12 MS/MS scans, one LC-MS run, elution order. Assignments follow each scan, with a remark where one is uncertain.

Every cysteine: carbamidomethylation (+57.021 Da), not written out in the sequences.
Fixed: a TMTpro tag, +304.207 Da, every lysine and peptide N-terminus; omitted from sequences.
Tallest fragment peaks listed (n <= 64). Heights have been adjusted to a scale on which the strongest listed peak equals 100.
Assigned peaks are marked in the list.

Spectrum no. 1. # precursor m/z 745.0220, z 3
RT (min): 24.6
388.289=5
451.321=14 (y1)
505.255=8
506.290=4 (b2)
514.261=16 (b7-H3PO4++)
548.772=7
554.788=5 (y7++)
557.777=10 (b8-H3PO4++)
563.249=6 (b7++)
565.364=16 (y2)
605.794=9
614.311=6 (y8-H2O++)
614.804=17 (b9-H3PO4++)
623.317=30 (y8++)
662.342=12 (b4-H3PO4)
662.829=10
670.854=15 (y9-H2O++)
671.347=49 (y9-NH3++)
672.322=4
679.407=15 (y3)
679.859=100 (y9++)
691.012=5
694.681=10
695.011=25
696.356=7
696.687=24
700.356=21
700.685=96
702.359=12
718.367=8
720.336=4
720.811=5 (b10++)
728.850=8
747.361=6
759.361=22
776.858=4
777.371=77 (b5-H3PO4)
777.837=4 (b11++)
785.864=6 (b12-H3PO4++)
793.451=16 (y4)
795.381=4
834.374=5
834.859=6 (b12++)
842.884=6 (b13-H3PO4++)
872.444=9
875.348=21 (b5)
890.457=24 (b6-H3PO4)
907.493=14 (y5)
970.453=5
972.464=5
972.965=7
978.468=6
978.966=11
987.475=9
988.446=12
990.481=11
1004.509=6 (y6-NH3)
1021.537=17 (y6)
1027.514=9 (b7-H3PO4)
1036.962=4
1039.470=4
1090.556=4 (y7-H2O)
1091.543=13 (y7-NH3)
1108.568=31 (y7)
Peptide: SNS[Phospho]SDIHSNNNNNK
Reliability: tentative
Lower-ranked matches: SNSS[Phospho]DIHSNNNNNK [speculative]; S[Phospho]NSSDIHSNNNNNK [speculative]
The doubt is over which residue is modified.
Neutral mass: 2232.044 Da

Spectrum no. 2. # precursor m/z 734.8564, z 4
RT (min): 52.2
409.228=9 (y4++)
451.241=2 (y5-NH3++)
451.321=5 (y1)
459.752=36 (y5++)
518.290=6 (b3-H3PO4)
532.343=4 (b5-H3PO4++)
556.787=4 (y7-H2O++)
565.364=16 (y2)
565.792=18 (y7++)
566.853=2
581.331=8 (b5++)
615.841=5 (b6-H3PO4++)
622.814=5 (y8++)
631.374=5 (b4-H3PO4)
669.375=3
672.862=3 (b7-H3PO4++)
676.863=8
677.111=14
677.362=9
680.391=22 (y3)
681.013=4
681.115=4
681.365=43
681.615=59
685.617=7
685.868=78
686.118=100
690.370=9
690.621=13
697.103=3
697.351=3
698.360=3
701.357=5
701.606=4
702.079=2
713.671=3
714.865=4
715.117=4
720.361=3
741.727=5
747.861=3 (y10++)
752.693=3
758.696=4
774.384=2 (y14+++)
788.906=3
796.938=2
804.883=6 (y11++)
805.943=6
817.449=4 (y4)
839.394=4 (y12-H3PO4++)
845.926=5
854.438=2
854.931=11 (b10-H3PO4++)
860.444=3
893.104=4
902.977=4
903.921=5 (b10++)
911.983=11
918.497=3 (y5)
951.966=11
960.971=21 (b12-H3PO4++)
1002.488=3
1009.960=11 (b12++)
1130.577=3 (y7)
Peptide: GSS[Phospho]IKS[Phospho]NSYNPDTHDNK
Reliability: tentative
Lower-ranked matches: GS[Phospho]SIKS[Phospho]NSYNPDTHDNK [tentative]
The doubt is over which residue is modified.
Neutral mass: 2935.396 Da

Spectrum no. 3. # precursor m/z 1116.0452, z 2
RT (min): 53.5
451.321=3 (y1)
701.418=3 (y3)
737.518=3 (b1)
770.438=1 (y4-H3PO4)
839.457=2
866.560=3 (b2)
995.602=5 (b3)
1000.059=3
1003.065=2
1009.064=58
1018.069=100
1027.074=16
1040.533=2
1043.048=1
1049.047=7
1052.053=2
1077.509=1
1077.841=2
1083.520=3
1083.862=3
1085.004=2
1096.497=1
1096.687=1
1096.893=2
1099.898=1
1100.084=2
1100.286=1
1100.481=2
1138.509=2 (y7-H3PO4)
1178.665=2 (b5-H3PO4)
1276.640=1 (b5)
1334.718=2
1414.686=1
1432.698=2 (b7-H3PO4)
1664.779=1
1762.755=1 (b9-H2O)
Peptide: KEES[Phospho]NSS[Phospho]SYK
Reliability: fair
Lower-ranked matches: KEES[Phospho]NS[Phospho]SSYK [speculative]
The doubt is over which residue is modified.
Neutral mass: 2230.076 Da

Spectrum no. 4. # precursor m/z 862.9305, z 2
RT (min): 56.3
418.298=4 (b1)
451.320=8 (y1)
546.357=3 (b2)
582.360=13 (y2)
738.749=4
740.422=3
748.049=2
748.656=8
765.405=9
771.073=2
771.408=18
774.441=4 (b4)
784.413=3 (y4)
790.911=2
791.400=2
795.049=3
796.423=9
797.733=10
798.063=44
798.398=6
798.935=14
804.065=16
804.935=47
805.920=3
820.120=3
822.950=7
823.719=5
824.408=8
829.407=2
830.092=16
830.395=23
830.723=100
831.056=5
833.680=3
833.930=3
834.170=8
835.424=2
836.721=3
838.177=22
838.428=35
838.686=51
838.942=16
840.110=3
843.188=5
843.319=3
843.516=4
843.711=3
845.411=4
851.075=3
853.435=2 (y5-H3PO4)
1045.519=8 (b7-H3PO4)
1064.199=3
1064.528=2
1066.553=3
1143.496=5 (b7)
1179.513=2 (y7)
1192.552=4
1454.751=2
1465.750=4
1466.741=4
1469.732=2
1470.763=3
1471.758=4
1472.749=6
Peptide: LQNNS[Phospho]SDMK
Reliability: good
Molecular formula: C56[13C]14H120N15[15N]4O26PS
Theoretical neutral mass: 1723.8461 Da
Precursor mass error: +0.2 ppm
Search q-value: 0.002
Neutral mass: 1723.846 Da
Stretches of unproven order: S6-D7

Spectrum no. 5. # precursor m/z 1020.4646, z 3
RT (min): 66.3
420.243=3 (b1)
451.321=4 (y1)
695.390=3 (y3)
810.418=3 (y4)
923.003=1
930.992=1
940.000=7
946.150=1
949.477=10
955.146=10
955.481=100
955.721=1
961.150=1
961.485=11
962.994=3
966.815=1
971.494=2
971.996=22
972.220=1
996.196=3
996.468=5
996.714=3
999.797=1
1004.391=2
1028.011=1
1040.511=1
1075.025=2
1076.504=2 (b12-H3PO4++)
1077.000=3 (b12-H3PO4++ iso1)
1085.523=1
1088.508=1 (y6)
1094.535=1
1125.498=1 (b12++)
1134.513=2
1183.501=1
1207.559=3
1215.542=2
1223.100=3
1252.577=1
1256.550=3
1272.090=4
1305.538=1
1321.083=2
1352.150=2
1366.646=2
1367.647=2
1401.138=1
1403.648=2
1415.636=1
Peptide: DIS[Phospho]NS[Phospho]KEHEYYDDEDK
Reliability: tentative
Lower-ranked matches: DIS[Phospho]NSKEHEY[Phospho]YDDEDK [speculative]; DISNS[Phospho]KEHEY[Phospho]YDDEDK [speculative]
The doubt is over which residue is modified.
Neutral mass: 3058.372 Da

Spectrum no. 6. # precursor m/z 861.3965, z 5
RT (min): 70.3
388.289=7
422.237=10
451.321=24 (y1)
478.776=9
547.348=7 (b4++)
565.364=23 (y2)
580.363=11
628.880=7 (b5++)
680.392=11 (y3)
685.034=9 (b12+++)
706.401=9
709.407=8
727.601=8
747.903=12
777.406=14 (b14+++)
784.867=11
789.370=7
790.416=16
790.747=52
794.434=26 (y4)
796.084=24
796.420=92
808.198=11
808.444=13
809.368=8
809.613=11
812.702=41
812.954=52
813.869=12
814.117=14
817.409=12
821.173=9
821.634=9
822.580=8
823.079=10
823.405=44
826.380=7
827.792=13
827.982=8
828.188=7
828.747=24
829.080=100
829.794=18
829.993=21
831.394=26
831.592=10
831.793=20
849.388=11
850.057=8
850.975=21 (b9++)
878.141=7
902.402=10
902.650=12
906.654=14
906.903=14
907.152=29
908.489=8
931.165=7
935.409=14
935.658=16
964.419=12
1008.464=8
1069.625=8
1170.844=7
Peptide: KNEIYLSEDNHTNYGDHTS[Phospho]DNDEENDNK
Reliability: speculative
Lower-ranked matches: KNEIYLSEDNHTNY[Phospho]GDHTSDNDEENDNK [speculative]; KNEIYLSEDNHTNYGDHT[Phospho]SDNDEENDNK [speculative]; KNEIYLSEDNHT[Phospho]NYGDHTSDNDEENDNK [speculative]
The doubt is over which residue is modified.
Neutral mass: 4301.946 Da

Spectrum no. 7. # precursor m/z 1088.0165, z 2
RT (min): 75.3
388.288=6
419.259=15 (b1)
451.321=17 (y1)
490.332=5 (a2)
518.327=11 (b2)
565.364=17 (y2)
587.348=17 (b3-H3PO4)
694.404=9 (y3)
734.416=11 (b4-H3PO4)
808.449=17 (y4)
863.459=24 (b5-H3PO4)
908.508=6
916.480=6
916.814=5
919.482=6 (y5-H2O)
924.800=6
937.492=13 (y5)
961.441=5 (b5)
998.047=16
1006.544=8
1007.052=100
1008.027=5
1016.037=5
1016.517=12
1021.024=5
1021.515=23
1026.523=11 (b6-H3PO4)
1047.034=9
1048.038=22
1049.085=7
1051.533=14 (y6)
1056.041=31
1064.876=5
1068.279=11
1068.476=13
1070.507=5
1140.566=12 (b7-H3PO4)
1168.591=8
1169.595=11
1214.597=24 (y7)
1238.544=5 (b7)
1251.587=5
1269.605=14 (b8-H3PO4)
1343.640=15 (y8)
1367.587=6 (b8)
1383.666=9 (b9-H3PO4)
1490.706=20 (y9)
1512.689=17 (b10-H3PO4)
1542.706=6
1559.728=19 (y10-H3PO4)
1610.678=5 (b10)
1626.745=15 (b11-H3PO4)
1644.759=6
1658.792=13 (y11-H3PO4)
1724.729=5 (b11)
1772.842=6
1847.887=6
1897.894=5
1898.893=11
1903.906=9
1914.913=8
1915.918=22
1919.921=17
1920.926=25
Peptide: NVS[Phospho]FEYNENENK
Reliability: firm
Molecular formula: C79[13C]14H142N19[15N]4O34P
Theoretical neutral mass: 2174.0178 Da
Precursor mass error: +0.3 ppm
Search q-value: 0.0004
Neutral mass: 2174.018 Da
Stretches of unproven order: none

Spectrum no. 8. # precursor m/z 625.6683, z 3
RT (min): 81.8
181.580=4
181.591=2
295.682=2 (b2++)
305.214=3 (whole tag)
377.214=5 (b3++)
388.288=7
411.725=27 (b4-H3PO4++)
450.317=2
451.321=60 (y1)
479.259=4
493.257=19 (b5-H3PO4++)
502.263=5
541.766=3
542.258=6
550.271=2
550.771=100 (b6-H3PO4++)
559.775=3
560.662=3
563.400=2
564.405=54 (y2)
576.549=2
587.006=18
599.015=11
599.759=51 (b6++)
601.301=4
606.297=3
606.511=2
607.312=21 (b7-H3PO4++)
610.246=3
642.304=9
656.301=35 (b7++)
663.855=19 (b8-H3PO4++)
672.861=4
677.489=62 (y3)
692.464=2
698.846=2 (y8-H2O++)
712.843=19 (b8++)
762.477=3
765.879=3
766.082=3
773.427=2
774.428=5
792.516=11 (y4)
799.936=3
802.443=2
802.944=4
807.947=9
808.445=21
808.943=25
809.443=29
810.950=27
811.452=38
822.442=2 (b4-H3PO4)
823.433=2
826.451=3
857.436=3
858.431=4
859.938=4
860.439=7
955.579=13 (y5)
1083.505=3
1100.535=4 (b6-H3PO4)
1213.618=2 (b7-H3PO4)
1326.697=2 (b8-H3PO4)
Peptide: REYS[Phospho]YDILK
Reliability: firm
Molecular formula: C70[13C]14H134N15[15N]4O26P
Theoretical neutral mass: 1873.9836 Da
Precursor mass error: -0.3 ppm
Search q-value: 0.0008
Neutral mass: 1873.983 Da
Stretches of unproven order: R1-E2

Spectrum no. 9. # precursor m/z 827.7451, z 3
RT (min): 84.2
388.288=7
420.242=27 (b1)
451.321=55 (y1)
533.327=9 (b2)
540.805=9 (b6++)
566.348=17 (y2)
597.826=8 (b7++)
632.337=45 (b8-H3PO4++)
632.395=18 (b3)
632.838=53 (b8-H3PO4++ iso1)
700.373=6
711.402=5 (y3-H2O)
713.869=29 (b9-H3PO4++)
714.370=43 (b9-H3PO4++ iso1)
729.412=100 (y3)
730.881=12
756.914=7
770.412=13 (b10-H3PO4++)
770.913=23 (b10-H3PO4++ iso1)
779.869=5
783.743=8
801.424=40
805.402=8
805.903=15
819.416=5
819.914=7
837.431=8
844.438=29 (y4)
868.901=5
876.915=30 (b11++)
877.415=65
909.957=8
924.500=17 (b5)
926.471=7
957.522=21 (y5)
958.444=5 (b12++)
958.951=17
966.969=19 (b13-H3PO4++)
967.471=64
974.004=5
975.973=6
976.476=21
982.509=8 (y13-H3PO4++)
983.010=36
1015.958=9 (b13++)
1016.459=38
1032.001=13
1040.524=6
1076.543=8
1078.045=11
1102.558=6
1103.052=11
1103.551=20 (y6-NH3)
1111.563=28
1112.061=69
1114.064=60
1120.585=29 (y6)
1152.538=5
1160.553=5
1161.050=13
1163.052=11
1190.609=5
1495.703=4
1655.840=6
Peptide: DIVYERNS[Phospho]YIDYDK
Reliability: firm
Molecular formula: C96[13C]14H168N21[15N]4O37P
Theoretical neutral mass: 2480.2122 Da
Precursor mass error: +0.5 ppm
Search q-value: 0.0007
Neutral mass: 2480.213 Da
Stretches of unproven order: Y4-E5

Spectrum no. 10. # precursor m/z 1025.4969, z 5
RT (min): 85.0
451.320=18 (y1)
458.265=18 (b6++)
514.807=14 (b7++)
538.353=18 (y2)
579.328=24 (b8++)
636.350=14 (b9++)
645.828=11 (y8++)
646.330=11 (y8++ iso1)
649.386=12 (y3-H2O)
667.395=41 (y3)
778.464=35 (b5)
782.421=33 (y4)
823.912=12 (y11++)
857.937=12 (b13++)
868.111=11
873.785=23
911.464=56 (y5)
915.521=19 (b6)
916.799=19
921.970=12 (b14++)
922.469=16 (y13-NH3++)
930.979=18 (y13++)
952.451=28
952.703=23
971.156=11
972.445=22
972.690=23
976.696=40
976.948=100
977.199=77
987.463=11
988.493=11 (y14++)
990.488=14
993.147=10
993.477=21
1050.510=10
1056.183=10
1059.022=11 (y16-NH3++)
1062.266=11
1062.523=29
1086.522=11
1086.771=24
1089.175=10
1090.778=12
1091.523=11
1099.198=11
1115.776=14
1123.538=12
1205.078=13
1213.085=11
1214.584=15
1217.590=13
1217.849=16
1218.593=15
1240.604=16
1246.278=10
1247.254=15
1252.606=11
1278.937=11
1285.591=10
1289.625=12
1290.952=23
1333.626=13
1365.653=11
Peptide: ITSTAHLENNTNNQGNGKDEY[Phospho]ASDTLLQDEHLEDESK
Reliability: tentative
Lower-ranked matches: ITSTAHLENNTNNQGNGKDEYAS[Phospho]DTLLQDEHLEDESK [tentative]
The doubt is over which residue is modified.
Neutral mass: 5122.448 Da

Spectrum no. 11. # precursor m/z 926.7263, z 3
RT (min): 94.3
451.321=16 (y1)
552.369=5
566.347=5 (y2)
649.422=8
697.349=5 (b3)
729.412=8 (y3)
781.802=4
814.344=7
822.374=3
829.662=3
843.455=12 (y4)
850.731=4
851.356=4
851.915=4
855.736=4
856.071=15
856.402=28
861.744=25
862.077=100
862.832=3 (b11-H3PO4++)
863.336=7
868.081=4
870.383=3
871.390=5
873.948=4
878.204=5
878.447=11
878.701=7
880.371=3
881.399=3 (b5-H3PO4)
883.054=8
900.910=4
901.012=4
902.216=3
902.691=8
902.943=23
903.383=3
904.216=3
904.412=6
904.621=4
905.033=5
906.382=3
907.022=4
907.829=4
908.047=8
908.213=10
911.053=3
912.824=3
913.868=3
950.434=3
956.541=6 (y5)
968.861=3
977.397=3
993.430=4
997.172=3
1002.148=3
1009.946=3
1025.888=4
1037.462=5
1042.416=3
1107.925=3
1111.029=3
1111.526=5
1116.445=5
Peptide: YNDS[Phospho]DFS[Phospho]HDNYINYDK
Reliability: fair
Lower-ranked matches: YNDS[Phospho]DFSHDNY[Phospho]INYDK [speculative]; YNDSDFS[Phospho]HDNY[Phospho]INYDK [speculative]
The doubt is over which residue is modified.
Neutral mass: 2777.157 Da

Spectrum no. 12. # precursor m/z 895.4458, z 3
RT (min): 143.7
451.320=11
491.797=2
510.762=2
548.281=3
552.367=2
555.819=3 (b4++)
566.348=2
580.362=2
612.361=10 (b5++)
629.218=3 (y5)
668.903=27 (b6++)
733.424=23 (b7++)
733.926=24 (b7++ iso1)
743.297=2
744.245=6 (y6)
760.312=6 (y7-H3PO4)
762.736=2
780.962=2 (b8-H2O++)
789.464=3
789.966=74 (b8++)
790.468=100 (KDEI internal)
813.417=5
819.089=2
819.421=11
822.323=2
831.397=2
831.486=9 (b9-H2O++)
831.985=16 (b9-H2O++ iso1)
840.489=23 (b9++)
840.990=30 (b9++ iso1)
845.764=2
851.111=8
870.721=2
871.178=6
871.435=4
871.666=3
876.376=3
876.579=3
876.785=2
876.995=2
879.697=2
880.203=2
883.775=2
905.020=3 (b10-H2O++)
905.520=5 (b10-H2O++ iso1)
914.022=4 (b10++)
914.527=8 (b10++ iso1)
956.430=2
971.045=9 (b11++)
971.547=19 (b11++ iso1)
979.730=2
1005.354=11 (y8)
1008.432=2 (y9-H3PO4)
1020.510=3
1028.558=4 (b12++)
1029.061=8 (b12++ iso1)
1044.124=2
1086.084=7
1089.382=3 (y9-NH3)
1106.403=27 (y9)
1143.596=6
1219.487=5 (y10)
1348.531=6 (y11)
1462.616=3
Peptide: EKDEIIEITFNDNDS[Phospho]TI
Reliability: fair
Lower-ranked matches: EKDEIIEITFNDNDST[Phospho]I [speculative]
The doubt is over which residue is modified.
Neutral mass: 2683.316 Da

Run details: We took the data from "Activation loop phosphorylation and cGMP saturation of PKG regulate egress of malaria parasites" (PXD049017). The sample analysed here came from Plasmodium falciparum 3D7. Conditions of this sample: strain: 3D7; material: schizonts; treatment: compound 2 for 2 h then washout for 15 min; extract: phosphopeptides (SMOAC TiO2 and Fe-NTA), high pH reversed-phase fraction; tmt mix: PKG-GFP control, pkg T695A and pkg T695E lines (rapamycin treated), 3 biological x 2 technical replicates; fraction: 4. The enzyme used for digestion was trypsin. The measurements used Orbitrap Eclipse as the mass spectrometer and CID for fragmentation.